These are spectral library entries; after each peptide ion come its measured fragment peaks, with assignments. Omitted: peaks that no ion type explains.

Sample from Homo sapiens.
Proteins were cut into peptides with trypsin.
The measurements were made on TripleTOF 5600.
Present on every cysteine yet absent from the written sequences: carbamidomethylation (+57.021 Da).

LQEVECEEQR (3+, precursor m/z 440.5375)
86.098 29 Imm-L/I
102.056 22 Imm-E
133.041 35 Imm-C(cam)
175.117 23 y1
242.150 100 b2
286.153 52 y2-17
303.183 97 y2
354.168 13 b3-17
361.157 13 y5^2
371.184 69 b3
414.212 26 y3-18
432.213 84 y3
453.242 13 b4-17
470.254 65 b4
543.250 58 y4-18
561.251 61 y4
581.296 16 b5-18
599.295 41 b5
703.280 19 y5-18
704.249 13 y5-17
721.301 29 y5
888.370 6 b7
Confidence: good